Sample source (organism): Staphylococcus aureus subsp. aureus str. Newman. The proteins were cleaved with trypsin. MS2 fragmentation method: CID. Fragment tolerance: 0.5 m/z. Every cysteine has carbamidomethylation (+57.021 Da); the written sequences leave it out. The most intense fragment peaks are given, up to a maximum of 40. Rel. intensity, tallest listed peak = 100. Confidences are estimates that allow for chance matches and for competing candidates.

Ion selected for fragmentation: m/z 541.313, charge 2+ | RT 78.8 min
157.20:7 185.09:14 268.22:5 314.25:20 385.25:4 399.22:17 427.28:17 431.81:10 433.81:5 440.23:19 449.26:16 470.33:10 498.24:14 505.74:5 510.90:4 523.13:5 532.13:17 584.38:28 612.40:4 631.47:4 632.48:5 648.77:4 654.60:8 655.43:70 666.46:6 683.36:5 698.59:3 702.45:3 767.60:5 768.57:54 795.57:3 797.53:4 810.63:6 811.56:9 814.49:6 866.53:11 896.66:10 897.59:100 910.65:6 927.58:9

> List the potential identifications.
AIEIANAMLK[Label:13C(6)15N(2)] (almost certain)

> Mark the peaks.
268.22 -> y2; 399.22 -> y3; 470.33 -> y4; 584.38 -> y5; 655.43 -> y6; 768.57 -> y7; 897.59 -> y8; 449.26 -> y8^2; 505.74 -> y9^2; 185.09 -> b2; 314.25 -> b3; 427.28 -> b4; 498.24 -> b5; 612.40 -> b6; 683.36 -> b7; 814.49 -> b8; 927.58 -> b9; 666.46 -> b7-NH3; 797.53 -> b8-NH3; 910.65 -> b9-NH3; 157.20 -> a2; 532.13 -> p-H2O^2

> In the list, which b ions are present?
b2, b3, b4, b5, b6, b7, b8 and b9.

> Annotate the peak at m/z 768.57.
The peak at m/z 768.57 is the ion y7, which here means the last 7 residues (IANAMLK), charge 1+.